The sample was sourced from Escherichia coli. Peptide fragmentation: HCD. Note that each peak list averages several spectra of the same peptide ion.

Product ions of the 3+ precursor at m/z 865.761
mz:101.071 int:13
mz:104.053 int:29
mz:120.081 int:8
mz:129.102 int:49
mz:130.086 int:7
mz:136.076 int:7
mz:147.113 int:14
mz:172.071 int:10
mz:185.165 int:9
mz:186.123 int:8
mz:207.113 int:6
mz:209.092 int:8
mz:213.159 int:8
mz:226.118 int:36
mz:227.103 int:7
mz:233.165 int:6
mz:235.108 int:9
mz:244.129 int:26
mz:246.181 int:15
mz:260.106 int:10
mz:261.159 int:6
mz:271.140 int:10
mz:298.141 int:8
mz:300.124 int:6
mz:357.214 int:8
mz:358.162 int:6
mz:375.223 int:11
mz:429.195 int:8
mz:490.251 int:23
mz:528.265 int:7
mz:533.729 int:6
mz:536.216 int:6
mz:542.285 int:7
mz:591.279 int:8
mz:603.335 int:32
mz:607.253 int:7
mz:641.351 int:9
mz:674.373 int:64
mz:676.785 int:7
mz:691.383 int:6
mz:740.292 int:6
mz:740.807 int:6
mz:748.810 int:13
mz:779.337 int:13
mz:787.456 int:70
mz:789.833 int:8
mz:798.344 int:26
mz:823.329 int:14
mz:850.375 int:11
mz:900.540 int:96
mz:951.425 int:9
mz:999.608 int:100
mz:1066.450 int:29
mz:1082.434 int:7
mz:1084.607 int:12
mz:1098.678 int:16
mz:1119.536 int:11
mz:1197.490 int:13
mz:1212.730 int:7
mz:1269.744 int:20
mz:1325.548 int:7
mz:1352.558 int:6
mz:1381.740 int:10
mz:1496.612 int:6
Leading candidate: DKPSYGMATDMQ(+0.98)GNVVLLALDEVK
Posterior probability: 0.95
Mods: deamidation on Q12 | Formula: C112H183N27O39S2 | Theoretical neutral mass: 2594.2608 Da | Bond coverage: 19 of 23 | Residues whose order the peaks leave open: D1-K2, P3-Y5, G6-M7
Assigned peaks:
mz:101.071 int:13 (?)
mz:104.053 int:29 (imm(M))
mz:120.081 int:8 (?)
mz:129.102 int:49 (y_1-H2O)
mz:130.086 int:7 (y_1-NH3)
mz:136.076 int:7 (imm(Y))
mz:147.113 int:14 (y_1)
mz:172.071 int:10 (int(GN))
mz:185.165 int:9 (int(VL-CO))
mz:186.123 int:8 (?)
mz:207.113 int:6 (?)
mz:209.092 int:8 (?)
mz:213.159 int:8 (int(VL))
mz:226.118 int:36 (b_2-H2O)
mz:227.103 int:7 (b_2-NH3)
mz:233.165 int:6 (?)
mz:235.108 int:9 (?)
mz:244.129 int:26 (b_2)
mz:246.181 int:15 (y_2)
mz:260.106 int:10 (int(GMA))
mz:261.159 int:6 (?)
mz:271.140 int:10 (int(GNV))
mz:298.141 int:8 (?)
mz:300.124 int:6 (?)
mz:357.214 int:8 (y_3-H2O)
mz:358.162 int:6 (int(LDE))
mz:375.223 int:11 (y_3)
mz:429.195 int:8 (int(ALDE))
mz:490.251 int:23 (y_4)
mz:528.265 int:7 (?)
mz:533.729 int:6 (b_10 2+)
mz:536.216 int:6 (int(PSYGM))
mz:542.285 int:7 (?)
mz:591.279 int:8 (b_5)
mz:603.335 int:32 (y_5)
mz:607.253 int:7 (int(PSYGMA))
mz:641.351 int:9 (?)
mz:674.373 int:64 (y_6)
mz:676.785 int:7 (?)
mz:691.383 int:6 (y_13-NH3 2+)
mz:740.292 int:6 (b_14-H2O 2+)
mz:740.807 int:6 (?)
mz:748.810 int:13 (?)
mz:779.337 int:13 (b_7)
mz:787.456 int:70 (y_7)
mz:789.833 int:8 (b_15-H2O 2+)
mz:798.344 int:26 (?)
mz:823.329 int:14 (?)
mz:850.375 int:11 (b_8)
mz:900.540 int:96 (y_8)
mz:951.425 int:9 (b_9)
mz:999.608 int:100 (y_9)
mz:1066.450 int:29 (b_10)
mz:1082.434 int:7 (?)
mz:1084.607 int:12 (?)
mz:1098.678 int:16 (y_10)
mz:1119.536 int:11 (y_21-NH3 2+)
mz:1197.490 int:13 (b_11)
mz:1212.730 int:7 (y_11)
mz:1269.744 int:20 (y_12)
mz:1325.548 int:7 (?)
mz:1352.558 int:6 (?)
mz:1381.740 int:10 (?)
mz:1496.612 int:6 (?)